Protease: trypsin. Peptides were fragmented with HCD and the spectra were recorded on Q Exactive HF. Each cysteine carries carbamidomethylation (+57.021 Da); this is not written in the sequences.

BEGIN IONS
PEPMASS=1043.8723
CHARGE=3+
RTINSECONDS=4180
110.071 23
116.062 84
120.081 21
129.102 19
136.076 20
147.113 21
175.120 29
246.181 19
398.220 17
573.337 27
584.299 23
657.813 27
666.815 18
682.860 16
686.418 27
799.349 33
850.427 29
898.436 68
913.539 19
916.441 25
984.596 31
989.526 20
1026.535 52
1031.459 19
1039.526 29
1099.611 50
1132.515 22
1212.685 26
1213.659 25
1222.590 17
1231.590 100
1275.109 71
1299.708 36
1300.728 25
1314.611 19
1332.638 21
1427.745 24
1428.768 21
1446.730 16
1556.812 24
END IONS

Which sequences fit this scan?
FIHWSTSGDTVTLQEQSLDANLLNNVVK, firm

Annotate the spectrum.
110.071: immonium H | 120.081: immonium F | 129.102: y1-18 | 147.113: y1 | 246.181: y2 | 398.220: b3 | 573.337: y5 | 584.299: b4 | 657.813: b12-18^2+ | 666.815: b12^2+ | 686.418: y6 | 898.436: b8-18 | 913.539: y8 | 916.441: b8 | 984.596: y9 | 1031.459: b9 | 1099.611: y10 | 1132.515: b10 | 1212.685: y11 | 1222.590: b22^2+ | 1231.590: b11 | 1299.708: y12 | 1314.611: b12-18 | 1332.638: b12 | 1556.812: y14